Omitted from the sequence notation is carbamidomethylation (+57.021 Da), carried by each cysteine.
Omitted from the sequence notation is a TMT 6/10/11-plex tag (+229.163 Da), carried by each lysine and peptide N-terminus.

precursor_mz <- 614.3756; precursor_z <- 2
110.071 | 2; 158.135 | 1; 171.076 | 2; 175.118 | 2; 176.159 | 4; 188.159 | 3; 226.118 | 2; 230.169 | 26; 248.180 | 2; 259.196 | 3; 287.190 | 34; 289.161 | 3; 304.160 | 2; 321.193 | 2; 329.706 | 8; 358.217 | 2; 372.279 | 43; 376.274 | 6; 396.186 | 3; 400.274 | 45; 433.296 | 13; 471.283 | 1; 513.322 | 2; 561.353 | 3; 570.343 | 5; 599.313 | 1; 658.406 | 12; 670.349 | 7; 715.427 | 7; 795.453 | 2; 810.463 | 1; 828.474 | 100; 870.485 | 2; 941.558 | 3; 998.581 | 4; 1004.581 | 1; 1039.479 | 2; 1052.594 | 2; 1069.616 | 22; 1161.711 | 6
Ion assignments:
828.474	y6
400.274	b2
372.279	a2
287.190	b1
230.169	whole tag
433.296	y2
658.406	y4
329.706	y4 2+
715.427	y5
376.274	y1
570.343	b4
259.196	a1
396.186	int(P[Oxidation]GPQ)
561.353	y3
941.558	y7
795.453	b6
171.076	int(P[Oxidation]G)
226.118	int(PQ)
321.193	y4-NH3 2+
358.217	y5 2+
513.322	b3
471.283	y7 2+
Putative peptide: GIP[Oxidation]GPQGK
Est. probability: 90%
Precursor error: -1.8 ppm | Matched intensity: 82% | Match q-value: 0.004 | Protein's organism: Nematostella vectensis | Observed mass: 1226.737 Da | Residues the ladder does not order: none

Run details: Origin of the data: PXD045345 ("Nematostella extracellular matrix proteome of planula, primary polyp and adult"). The sample was taken from Nematostella vectensis. Recorded for this sample: material: decellularized mesoglea (extracellular matrix). Proteins were proteolysed with trypsin. The instrument was Q Exactive.